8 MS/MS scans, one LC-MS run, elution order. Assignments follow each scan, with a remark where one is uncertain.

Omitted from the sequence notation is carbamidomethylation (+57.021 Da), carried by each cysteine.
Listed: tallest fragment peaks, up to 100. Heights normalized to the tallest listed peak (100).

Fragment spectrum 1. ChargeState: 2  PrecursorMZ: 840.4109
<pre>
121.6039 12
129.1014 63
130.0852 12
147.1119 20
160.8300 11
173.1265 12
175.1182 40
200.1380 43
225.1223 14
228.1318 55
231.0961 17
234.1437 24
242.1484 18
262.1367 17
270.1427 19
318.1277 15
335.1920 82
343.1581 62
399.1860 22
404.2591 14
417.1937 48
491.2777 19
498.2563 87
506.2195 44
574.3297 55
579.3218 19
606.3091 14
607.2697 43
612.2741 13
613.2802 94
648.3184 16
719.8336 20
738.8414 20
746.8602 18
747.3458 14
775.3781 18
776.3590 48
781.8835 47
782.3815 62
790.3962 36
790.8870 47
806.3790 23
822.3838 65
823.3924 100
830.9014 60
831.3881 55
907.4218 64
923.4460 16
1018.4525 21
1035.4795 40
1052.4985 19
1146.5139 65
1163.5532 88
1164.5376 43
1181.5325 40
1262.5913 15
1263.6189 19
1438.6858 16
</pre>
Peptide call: VSTEVQQTAEDTKDK picked at isotope +1
Confidence in the match: firm
PTMs: none | Matched intensity: 37% | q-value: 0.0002 | Order taken from the database: V1-S2, T3-E4, A9-E10, T12-K13
Labelled peaks:
| m/z | ion |
|---|---|
| 129.1014 | y1-H2O |
| 130.0852 | y1-NH3 |
| 147.1119 | y1 |
| 262.1367 | y2 |
| 270.1427 | b3-H2O |
| 318.1277 | int STE |
| 399.1860 | b4-H2O |
| 417.1937 | b4 |
| 491.2777 | y4 |
| 498.2563 | b5-H2O |
| 606.3091 | y5 |
| 746.8602 | y13 2+ |
| 806.3790 | y7 |
| 830.9014 | parent-H2O 2+ |
| 831.3881 | parent-NH3 2+ |
| 907.4218 | y8 |
| 1018.4525 | y9-NH3 |
| 1035.4795 | y9 |
| 1146.5139 | y10-NH3 |
| 1163.5532 | y10 |
| 1262.5913 | y11 |

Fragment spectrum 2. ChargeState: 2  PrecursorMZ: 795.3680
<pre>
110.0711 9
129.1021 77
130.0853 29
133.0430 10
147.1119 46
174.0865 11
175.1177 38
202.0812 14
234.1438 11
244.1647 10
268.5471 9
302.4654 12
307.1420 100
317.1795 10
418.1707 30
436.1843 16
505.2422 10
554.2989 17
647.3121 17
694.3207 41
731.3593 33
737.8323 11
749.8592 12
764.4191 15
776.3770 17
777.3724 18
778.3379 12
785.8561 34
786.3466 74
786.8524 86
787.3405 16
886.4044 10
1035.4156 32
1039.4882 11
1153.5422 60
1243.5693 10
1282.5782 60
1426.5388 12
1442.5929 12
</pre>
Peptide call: NSPVRPLCNDECK picked at isotope +1
Confidence in the match: firm
PTMs: only the fixed ones | Matched intensity: 73% | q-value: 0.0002 | Order taken from the database: P3-R5, P6-D10
Labelled peaks:
| m/z | ion |
|---|---|
| 129.1021 | y1-H2O |
| 130.0853 | y1-NH3 |
| 133.0430 | imm C(cam) |
| 147.1119 | y1 |
| 174.0865 | a2 |
| 202.0812 | b2 |
| 307.1420 | y2 |
| 317.1795 | b6-H2O 2+ |
| 418.1707 | y3-H2O |
| 436.1843 | y3 |
| 554.2989 | b5 |
| 694.3207 | y11 2+ |
| 737.8323 | y12 2+ |
| 785.8561 | parent-H2O 2+ |
| 786.3466 | parent-NH3 2+ |
| 786.8524 | parent-NH3 2+ isotope |
| 1035.4156 | y8 |
| 1153.5422 | b10 |
| 1282.5782 | b11 |
| 1442.5929 | b12 |

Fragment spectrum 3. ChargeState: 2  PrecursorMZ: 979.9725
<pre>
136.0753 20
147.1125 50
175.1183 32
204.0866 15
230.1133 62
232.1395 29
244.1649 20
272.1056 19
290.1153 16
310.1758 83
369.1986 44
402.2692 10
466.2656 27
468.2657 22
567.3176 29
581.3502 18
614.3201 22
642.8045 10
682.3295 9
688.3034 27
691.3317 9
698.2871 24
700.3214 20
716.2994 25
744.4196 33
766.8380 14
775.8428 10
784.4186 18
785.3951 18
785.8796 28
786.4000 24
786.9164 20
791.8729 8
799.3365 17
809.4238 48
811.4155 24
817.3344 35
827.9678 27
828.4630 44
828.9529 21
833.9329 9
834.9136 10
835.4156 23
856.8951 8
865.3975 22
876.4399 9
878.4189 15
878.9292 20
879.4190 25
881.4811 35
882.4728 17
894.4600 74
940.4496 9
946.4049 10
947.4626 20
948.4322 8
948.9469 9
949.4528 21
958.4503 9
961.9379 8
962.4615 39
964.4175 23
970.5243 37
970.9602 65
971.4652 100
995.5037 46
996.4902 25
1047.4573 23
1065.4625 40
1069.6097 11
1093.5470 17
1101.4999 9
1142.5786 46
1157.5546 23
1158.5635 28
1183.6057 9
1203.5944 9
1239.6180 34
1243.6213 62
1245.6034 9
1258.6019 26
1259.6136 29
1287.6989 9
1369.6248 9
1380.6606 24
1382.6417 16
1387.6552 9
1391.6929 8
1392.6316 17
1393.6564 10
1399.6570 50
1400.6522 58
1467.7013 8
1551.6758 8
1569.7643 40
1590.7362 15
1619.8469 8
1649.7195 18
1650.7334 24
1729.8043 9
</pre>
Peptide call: MASVGICGSDVHYLVHGR picked at isotope +1
Confidence in the match: firm
PTMs: only the fixed ones | Matched intensity: 27% | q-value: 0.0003 | Order taken from the database: M1-S3, G5-I6, G8-V11
Labelled peaks:
| m/z | ion |
|---|---|
| 136.0753 | imm Y |
| 175.1183 | y1 |
| 232.1395 | y2 |
| 272.1056 | b3-H2O |
| 290.1153 | b3 |
| 369.1986 | y3 |
| 468.2657 | y4 |
| 581.3502 | y5 |
| 700.3214 | y12 2+ |
| 744.4196 | y6 |
| 834.9136 | y15 2+ |
| 835.4156 | y15 2+ isotope |
| 881.4811 | y7 |
| 970.9602 | parent-NH3 2+ |
| 971.4652 | parent-NH3 2+ isotope |
| 1239.6180 | y11 |
| 1399.6570 | y12 |
| 1400.6522 | y12 isotope |
| 1569.7643 | y14 |

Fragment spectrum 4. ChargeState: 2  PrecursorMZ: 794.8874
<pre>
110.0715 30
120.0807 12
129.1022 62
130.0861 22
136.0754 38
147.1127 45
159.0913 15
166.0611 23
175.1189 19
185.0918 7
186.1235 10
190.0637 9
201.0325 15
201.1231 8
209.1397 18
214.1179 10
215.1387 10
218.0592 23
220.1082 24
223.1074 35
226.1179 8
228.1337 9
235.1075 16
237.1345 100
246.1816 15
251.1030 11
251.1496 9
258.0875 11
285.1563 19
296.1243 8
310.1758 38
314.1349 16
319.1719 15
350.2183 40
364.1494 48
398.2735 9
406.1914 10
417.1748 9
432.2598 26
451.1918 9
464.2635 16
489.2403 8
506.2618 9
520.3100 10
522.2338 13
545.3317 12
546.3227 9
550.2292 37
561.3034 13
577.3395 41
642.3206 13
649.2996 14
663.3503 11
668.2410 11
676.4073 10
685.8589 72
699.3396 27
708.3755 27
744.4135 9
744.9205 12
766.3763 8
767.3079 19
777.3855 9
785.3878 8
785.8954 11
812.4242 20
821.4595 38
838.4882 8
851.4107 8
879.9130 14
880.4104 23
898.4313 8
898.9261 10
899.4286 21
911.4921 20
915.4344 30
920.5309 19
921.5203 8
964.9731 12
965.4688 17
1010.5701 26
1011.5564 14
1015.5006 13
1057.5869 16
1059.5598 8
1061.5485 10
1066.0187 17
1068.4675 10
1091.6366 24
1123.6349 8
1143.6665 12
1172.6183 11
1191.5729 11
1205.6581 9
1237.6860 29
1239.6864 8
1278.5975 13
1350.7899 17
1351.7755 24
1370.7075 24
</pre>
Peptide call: GCPTDHVIMGPLYK picked at isotope +1
Confidence in the match: firm
PTMs: only the fixed ones | Matched intensity: 38% | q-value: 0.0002 | Order taken from the database: G1-C2, P3-T4, P11-L12
Labelled peaks:
| m/z | ion |
|---|---|
| 110.0715 | imm H |
| 129.1022 | y1-H2O |
| 130.0861 | y1-NH3 |
| 136.0754 | imm Y |
| 147.1127 | y1 |
| 190.0637 | a2 |
| 218.0592 | b2 |
| 296.1243 | int PTD-H2O |
| 310.1758 | y2 |
| 314.1349 | int PTD |
| 350.2183 | int HVI |
| 451.1918 | int PTDH |
| 520.3100 | y4 |
| 577.3395 | y5 |
| 663.3503 | int PTDHVI |
| 668.2410 | b6 |
| 685.8589 | y12 2+ |
| 708.3755 | y6 |
| 767.3079 | b7 |
| 785.3878 | parent-H2O 2+ |
| 785.8954 | parent-H2O 2+ isotope |
| 821.4595 | y7 |
| 880.4104 | b8 |
| 920.5309 | y8 |
| 1057.5869 | y9 |
| 1068.4675 | b10 |
| 1172.6183 | y10 |
| 1278.5975 | b12 |
| 1370.7075 | y12 |

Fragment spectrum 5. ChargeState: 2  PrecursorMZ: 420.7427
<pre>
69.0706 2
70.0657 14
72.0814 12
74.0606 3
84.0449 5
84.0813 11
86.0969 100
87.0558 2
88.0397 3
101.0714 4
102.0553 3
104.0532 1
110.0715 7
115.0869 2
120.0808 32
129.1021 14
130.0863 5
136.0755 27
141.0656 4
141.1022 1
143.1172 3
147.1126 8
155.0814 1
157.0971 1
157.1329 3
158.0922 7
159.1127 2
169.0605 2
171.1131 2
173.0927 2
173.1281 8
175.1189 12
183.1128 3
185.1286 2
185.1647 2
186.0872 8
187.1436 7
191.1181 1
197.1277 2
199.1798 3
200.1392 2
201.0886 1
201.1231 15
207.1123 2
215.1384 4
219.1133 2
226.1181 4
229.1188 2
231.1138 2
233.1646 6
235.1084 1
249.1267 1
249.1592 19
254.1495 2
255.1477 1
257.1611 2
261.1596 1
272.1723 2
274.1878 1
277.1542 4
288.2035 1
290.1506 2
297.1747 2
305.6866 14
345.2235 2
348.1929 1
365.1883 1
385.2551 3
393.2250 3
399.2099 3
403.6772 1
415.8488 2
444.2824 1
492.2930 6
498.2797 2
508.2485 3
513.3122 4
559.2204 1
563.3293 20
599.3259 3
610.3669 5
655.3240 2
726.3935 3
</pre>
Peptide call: IYAFAVR picked at isotope +1
Confidence in the match: good
PTMs: none | Matched intensity: 53% | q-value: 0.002 | Order taken from the database: none
Labelled peaks:
| m/z | ion |
|---|---|
| 72.0814 | imm V |
| 86.0969 | imm L/I |
| 120.0808 | imm F |
| 136.0755 | imm Y |
| 143.1172 | int AV-CO |
| 158.0922 | y1-NH3 |
| 171.1131 | int AV |
| 175.1189 | y1 |
| 191.1181 | int AF-CO |
| 207.1123 | int YA-CO |
| 219.1133 | int AF |
| 235.1084 | int YA |
| 249.1592 | a2 |
| 257.1611 | y2-NH3 |
| 274.1878 | y2 |
| 277.1542 | b2 |
| 290.1506 | int AFA |
| 345.2235 | y3 |
| 348.1929 | b3 |
| 492.2930 | y4 |
| 563.3293 | y5 |
| 726.3935 | y6 |

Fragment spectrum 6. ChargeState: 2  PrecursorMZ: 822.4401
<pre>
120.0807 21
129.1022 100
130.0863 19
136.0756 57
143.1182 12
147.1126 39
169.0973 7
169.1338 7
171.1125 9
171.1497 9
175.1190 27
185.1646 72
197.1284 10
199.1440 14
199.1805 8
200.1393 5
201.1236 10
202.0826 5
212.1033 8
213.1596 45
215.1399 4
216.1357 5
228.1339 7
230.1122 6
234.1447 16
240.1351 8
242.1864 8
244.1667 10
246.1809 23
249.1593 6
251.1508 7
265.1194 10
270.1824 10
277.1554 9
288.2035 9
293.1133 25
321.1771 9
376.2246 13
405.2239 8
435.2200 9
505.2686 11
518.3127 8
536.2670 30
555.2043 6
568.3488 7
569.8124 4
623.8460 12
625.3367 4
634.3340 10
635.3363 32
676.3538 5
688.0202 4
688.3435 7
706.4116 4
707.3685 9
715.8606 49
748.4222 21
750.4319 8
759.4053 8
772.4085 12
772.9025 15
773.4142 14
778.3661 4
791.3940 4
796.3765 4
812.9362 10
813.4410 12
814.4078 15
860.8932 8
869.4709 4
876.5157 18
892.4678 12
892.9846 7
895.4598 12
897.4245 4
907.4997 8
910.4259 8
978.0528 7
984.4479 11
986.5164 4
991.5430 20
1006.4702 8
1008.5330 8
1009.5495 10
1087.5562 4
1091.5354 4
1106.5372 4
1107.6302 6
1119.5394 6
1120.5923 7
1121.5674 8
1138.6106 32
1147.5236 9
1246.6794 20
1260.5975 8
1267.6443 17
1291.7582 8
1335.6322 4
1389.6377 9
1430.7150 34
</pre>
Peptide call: VIYEFDKIVTNSSK picked at isotope +1
Confidence in the match: firm
PTMs: none | Matched intensity: 61% | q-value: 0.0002 | Order taken from the database: none
Labelled peaks:
| m/z | ion |
|---|---|
| 120.0807 | imm F |
| 129.1022 | y1-H2O |
| 130.0863 | y1-NH3 |
| 136.0756 | imm Y |
| 147.1126 | y1 |
| 185.1646 | a2 |
| 201.1236 | int VT |
| 202.0826 | int NS |
| 213.1596 | b2 |
| 216.1357 | y2-H2O |
| 234.1447 | y2 |
| 242.1864 | int KI |
| 249.1593 | int IY-CO |
| 265.1194 | int YE-CO |
| 277.1554 | int IY |
| 293.1133 | int YE |
| 321.1771 | y3 |
| 376.2246 | b3 |
| 435.2200 | y4 |
| 505.2686 | b4 |
| 536.2670 | y5 |
| 569.8124 | y10 2+ |
| 634.3340 | y11 2+ |
| 635.3363 | y6 |
| 715.8606 | y12 2+ |
| 748.4222 | y7 |
| 772.4085 | y13 2+ |
| 812.9362 | parent-H2O 2+ |
| 813.4410 | parent-H2O 2+ isotope |
| 876.5157 | y8 |
| 895.4598 | b7 |
| 991.5430 | y9 |
| 1008.5330 | b8 |
| 1120.5923 | y10-H2O |
| 1138.6106 | y10 |
| 1267.6443 | y11 |
| 1430.7150 | y12 |

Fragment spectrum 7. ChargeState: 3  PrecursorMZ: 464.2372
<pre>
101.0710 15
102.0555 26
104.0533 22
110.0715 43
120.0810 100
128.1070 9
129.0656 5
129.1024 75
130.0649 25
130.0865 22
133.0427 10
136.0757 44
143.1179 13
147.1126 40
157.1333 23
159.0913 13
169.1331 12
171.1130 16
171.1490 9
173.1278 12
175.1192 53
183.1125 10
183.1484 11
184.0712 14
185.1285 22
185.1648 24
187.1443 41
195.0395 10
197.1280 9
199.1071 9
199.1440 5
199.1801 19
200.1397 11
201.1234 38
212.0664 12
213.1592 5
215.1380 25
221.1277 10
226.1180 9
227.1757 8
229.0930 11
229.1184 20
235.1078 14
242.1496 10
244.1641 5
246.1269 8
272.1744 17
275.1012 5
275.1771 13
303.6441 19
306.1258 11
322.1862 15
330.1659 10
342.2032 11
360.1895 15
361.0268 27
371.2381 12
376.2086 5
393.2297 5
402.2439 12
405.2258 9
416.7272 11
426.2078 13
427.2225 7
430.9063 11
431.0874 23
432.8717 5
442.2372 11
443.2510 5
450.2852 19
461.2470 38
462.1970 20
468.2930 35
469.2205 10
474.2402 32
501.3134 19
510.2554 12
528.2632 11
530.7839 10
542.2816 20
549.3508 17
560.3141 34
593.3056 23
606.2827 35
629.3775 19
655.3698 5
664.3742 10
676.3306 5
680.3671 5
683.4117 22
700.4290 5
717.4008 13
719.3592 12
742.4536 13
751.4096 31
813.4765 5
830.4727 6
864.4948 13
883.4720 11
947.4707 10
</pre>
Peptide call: NNTIDLIHM(+15.99)FR picked at isotope +1
Confidence in the match: firm
PTMs: oxidation on M9 | Matched intensity: 30% | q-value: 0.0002 | Order taken from the database: none
Labelled peaks:
| m/z | ion |
|---|---|
| 104.0533 | imm M |
| 110.0715 | imm H |
| 120.0810 | imm F |
| 175.1192 | y1 |
| 212.0664 | b2-NH3 |
| 229.0930 | b2 |
| 303.6441 | y4 2+ |
| 322.1862 | y2 |
| 330.1659 | int TID |
| 342.2032 | int IDL |
| 360.1895 | y5 2+ |
| 405.2258 | y3-CH4SO |
| 416.7272 | y6 2+ |
| 443.2510 | int TIDL |
| 461.2470 | b8 2+ |
| 469.2205 | y3 |
| 474.2402 | y7 2+ |
| 530.7839 | y8 2+ |
| 542.2816 | y4-CH4SO |
| 606.2827 | y4 |
| 655.3698 | y5-CH4SO |
| 719.3592 | y5 |
| 883.4720 | y7-CH4SO |
| 947.4707 | y7 |

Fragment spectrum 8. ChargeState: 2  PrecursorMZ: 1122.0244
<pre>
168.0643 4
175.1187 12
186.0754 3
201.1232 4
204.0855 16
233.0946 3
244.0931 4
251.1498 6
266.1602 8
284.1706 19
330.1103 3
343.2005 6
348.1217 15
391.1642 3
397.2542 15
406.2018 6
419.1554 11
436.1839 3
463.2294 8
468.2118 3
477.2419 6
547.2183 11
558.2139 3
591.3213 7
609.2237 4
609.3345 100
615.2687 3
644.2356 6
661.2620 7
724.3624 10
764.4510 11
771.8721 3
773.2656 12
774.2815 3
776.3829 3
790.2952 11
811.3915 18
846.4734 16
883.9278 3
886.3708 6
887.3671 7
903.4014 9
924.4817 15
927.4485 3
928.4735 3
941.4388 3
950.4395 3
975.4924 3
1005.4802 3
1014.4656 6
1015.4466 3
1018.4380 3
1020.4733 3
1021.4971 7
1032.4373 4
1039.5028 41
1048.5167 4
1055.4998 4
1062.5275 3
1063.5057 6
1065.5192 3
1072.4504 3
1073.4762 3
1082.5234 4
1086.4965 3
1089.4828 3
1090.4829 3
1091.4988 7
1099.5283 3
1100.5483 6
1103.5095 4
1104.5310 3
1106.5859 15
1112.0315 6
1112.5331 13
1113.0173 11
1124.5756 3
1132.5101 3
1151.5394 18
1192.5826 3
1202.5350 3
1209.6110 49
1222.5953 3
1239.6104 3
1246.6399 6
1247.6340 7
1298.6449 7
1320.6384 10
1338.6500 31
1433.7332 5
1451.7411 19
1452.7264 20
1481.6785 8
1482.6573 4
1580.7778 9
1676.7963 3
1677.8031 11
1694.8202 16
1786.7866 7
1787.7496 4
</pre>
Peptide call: TAGLLGTM(+15.99)SNEPYDDALASSGR picked at isotope +1
Confidence in the match: tentative
Labelled peaks:
| m/z | ion |
|---|---|
| 175.1187 | y1 |
| 343.2005 | b4 |
| 406.2018 | y4 |
| 477.2419 | y5 |
| 776.3829 | y8 |
| 950.4395 | y18 2+ |
| 1063.5057 | a11 |
| 1073.4762 | b11-H2O |
| 1091.4988 | b11 |
| 1112.5331 | parent-H2O 2+ |
| 1113.0173 | parent-NH3 2+ |
| 1151.5394 | y11 |
| 1481.6785 | y14 |
| 1786.7866 | y17 |

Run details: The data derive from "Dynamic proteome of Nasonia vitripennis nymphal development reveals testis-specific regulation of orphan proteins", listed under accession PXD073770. organism=Nasonia vitripennis. Proteomic profiling of heads, legs and testes of Nasonia vitripennis males across four successive pupal stages (white, red-eyed white, bicolor, black nymph), with a focus on testis differentiation. Each tissue and stage was sampled as three independent pools of 64 wasps. Enzymatic digestion was performed using trypsin. The peptides were measured on Q Exactive HF.